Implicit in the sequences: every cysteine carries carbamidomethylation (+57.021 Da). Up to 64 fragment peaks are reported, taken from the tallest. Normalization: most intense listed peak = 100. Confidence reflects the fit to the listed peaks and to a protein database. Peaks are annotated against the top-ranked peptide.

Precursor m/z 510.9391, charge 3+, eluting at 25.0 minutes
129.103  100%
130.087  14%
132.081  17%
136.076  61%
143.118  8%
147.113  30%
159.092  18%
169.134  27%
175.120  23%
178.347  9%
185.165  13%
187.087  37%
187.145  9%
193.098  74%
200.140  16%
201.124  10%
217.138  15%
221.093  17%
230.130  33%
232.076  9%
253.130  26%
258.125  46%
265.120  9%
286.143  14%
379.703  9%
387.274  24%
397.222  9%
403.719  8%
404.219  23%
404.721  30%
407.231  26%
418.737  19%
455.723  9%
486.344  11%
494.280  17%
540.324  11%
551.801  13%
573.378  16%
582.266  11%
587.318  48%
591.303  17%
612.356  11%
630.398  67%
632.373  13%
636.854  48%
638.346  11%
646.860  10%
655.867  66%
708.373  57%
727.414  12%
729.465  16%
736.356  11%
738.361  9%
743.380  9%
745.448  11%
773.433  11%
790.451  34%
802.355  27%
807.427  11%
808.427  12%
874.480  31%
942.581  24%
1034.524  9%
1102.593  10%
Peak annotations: [(193.10, "a2+"), (630.40, "y6+"), (655.87, "y14++"), (136.08, "imm(Y)"), (802.36, "b9+"), (387.27, "y3+"), (942.58, "y10+"), (175.12, "y1+"), (221.09, "b2+"), (573.38, "y5+"), (729.47, "y7+"), (486.34, "y4+"), (540.32, "y11++"), (612.36, "y13++"), (646.86, "y14-H2O++")]
Peptide call: GYSGSHGGVVGSVLVR (prob. 99%)
Mods: none
Chemical formula: C66H107N21O21
Calculated monoisotopic mass: 1529.7950 Da
Precursor mass error: +0.3 ppm
Bonds covered: 10 of 15
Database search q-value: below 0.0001

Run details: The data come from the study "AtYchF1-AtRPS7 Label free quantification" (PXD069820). Source organism: Arabidopsis thaliana. Conditions of this sample: material: whole seedlings; time: 11 days old. The proteins underwent trypsin digestion. Mass spectrometer: Orbitrap Fusion Lumos. Fragmentation method: HCD.